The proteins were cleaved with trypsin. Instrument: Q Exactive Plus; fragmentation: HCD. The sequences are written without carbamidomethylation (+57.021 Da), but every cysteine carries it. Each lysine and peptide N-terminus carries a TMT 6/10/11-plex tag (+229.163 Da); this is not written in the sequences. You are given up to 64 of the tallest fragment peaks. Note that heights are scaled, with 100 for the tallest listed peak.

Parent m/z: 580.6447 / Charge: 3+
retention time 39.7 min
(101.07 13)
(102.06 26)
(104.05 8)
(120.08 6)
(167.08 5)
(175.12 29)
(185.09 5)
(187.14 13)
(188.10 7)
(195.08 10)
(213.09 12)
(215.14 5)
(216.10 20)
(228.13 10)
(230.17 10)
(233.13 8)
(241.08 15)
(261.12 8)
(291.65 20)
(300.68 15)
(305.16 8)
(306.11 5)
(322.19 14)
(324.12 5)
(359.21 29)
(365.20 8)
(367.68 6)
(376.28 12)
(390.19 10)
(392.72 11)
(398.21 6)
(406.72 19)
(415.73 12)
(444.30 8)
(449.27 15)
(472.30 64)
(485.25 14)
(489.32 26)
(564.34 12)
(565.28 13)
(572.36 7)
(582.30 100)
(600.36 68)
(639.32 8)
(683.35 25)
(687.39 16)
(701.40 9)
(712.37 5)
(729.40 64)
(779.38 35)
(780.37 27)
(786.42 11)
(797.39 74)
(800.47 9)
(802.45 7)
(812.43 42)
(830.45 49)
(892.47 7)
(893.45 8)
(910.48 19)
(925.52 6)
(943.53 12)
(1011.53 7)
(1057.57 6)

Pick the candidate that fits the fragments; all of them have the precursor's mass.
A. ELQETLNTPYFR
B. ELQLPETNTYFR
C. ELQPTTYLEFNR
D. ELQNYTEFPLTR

A, i.e. ELQETLNTPYFR.

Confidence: 0.99
Fragment annotation:
mz,ion
582.30,y4
797.39,y6
600.36,b3
729.40,b4
472.30,b2
830.45,b5
812.43,b5-H2O
779.38,y6-H2O
175.12,y1
359.21,b1
780.37,y6-NH3
102.06,imm E
683.35,y5
216.10,int(NT)
291.65,y4²⁺
910.48,y7
485.25,y3
322.19,y2
187.14,int(TL-CO)
565.28,y4-NH3
101.07,imm Q
943.53,b6
390.19,y6-H2O²⁺
228.13,int(LN)
230.17,tag ion
701.40,a4
305.16,y2-NH3
444.30,a2
261.12,int(PY)
893.45,y7-NH3
233.13,int(PY-CO)
892.47,y7-H2O
802.45,a5
572.36,a3
1011.53,y8
188.10,int(NT-CO)
1057.57,b7
120.08,imm F
925.52,b6-H2O
712.37,b4-NH3
215.14,int(TL)